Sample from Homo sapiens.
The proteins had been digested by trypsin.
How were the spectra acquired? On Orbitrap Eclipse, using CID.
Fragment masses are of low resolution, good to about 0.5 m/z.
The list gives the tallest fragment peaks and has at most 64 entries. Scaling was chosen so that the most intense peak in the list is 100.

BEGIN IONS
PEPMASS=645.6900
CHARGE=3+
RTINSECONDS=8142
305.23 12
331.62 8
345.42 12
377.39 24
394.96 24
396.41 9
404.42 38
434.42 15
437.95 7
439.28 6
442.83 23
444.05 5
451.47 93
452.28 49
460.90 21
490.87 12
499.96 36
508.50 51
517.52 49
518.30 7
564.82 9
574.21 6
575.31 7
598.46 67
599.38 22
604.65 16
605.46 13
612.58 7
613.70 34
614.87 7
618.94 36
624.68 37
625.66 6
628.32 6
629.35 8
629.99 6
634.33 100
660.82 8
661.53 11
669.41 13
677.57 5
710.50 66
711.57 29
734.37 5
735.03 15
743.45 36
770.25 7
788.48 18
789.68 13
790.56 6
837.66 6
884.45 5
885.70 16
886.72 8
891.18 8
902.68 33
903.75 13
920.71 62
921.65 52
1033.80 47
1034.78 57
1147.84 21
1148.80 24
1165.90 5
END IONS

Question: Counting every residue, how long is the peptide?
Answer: Residues: 10.

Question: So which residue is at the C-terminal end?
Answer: Lysine [K].

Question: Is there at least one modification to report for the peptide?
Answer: Yes - a TMTpro tag on the N-terminus, oxidation to kynurenine on W8, oxidation on M9 and a TMTpro tag on K10.

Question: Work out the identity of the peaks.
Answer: 451.47 -> y1 +K(+304.21); 598.46 -> y2 +M(+15.99); 788.48 -> y3 +W(+3.99); 394.96 -> y3(2+); 902.68 -> y4 +N; 508.50 -> y5(2+) +L; 564.82 -> y6(2+) +L; 613.70 -> y7(2+) +P; 434.42 -> b1 +(+304.21)-E; 710.50 -> b3 +FE; 920.71 -> b5 +PL; 460.90 -> b5(2+); 1033.80 -> b6 +L; 517.52 -> b6(2+); 1147.84 -> b7 +N; 599.38 -> y2 isotope; 711.57 -> b3 isotope; 903.75 -> y4 isotope

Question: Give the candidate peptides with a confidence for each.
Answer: (+304.21)-EFEPLLNW(+3.99)M(+15.99)K(+304.21)
Probability: 90%

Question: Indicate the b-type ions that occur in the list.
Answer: b1, b3, b5, b6 and b7.